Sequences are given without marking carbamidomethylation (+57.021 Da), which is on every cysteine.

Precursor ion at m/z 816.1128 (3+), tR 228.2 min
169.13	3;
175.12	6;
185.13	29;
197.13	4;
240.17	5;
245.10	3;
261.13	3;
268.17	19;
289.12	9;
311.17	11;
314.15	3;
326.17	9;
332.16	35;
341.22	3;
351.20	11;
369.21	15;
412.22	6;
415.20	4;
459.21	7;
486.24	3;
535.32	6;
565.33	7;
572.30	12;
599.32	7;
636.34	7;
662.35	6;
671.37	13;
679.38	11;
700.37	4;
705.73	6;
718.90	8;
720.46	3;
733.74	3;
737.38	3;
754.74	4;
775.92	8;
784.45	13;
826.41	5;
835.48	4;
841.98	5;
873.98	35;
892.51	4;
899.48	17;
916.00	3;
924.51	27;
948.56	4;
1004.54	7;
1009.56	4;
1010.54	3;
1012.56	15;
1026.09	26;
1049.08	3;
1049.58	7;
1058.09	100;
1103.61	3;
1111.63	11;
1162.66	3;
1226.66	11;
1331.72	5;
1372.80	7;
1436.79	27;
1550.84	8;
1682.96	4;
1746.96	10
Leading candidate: ALM[Oxidation]PGITPVNPLDVLDIVLM[Oxidation]HR (near certain, 99%)
Chemical formula: C109H184N28O31S2
Calculated mass: 2445.3124 Da
Matched intensity: 87%
Bonds covered: 17 of 21
Observed mass: 2445.317 Da
Marked peaks:
169.13	3 int. PV-CO;
175.12	6 y_1;
185.13	29 b_2;
197.13	4 int. PV;
240.17	5 unknown;
245.10	3 int. M[Oxidation]P;
261.13	3 int. LM[Oxidation];
268.17	19 b_3-CH4SO;
289.12	9 unknown;
311.17	11 int. PVN;
314.15	3 b_3-H2O;
326.17	9 int. PLD;
332.16	35 b_3;
341.22	3 unknown;
351.20	11 unknown;
369.21	15 int. PGIT;
412.22	6 int. TPVN;
415.20	4 int. LM[Oxidation]PG;
459.21	7 y_3;
486.24	3 b_5;
535.32	6 b_6-CH4SO;
565.33	7 int. PGITPV;
572.30	12 y_4;
599.32	7 b_6;
636.34	7 unknown;
662.35	6 unknown;
671.37	13 y_5;
679.38	11 unknown;
700.37	4 b_7;
705.73	6 y_19³⁺;
718.90	8 y_12²⁺;
720.46	3 unknown;
733.74	3 unknown;
737.38	3 unknown;
754.74	4 y_20³⁺;
775.92	8 y_13²⁺;
784.45	13 y_6;
826.41	5 unknown;
835.48	4 y_7-CH4SO;
841.98	5 y_15-CH4SO²⁺;
873.98	35 y_15²⁺;
892.51	4 y_16-CH4SO²⁺;
899.48	17 y_7;
916.00	3 y_16-NH3²⁺;
924.51	27 y_16²⁺;
948.56	4 y_8-CH4SO;
1004.54	7 unknown;
1009.56	4 y_18²⁺;
1010.54	3 unknown;
1012.56	15 y_8;
1026.09	26 y_19-CH4SO²⁺;
1049.08	3 y_19-H2O²⁺;
1049.58	7 y_19-NH3²⁺;
1058.09	100 y_19²⁺;
1103.61	3 unknown;
1111.63	11 y_9;
1162.66	3 y_10-CH4SO;
1226.66	11 y_10;
1331.72	5 unknown;
1372.80	7 y_12-CH4SO;
1436.79	27 y_12;
1550.84	8 y_13;
1682.96	4 y_15-CH4SO;
1746.96	10 y_15

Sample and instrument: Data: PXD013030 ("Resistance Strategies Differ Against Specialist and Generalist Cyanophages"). The protease here was trypsin. Mass spectrometer: Q Exactive. Fragmentation method: HCD.